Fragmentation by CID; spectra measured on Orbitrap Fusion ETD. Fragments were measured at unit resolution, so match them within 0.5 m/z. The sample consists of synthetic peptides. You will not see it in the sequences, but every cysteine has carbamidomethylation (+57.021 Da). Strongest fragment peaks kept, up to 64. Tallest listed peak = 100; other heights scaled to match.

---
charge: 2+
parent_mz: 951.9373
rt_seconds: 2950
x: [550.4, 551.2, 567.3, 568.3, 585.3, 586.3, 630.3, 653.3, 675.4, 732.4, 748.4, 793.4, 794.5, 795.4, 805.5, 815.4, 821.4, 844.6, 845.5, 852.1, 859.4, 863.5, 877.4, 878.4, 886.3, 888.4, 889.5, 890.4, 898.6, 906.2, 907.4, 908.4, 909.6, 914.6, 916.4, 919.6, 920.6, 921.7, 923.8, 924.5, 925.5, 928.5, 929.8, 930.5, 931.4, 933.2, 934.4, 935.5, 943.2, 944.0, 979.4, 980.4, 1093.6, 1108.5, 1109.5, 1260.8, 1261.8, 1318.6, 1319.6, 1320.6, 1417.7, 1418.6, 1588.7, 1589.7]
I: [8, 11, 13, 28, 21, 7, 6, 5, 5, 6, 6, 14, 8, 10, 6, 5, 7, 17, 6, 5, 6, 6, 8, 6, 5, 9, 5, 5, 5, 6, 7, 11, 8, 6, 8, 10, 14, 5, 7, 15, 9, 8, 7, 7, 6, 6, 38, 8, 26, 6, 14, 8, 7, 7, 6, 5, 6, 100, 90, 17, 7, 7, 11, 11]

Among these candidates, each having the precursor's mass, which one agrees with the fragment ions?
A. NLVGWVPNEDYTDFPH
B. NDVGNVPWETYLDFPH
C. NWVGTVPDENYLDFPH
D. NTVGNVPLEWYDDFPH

D = NTVGNVPLEWYDDFPH.

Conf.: secure
Peak labels:
567.3	b6-H2O
568.3	b6-NH3
585.3	b6
586.3	b6 isotope
630.3	y5
793.4	y6
794.5	y6 isotope
795.4	b8
844.6	y14++
907.4	b9-NH3
924.5	b9
925.5	b9 isotope
943.2	precursor-H2O++
979.4	y7
980.4	y7 isotope
1093.6	b10-NH3
1108.5	y8
1109.5	y8 isotope
1318.6	y10
1319.6	y10 isotope
1417.7	y11
1418.6	y11 isotope
1588.7	y13
1589.7	y13 isotope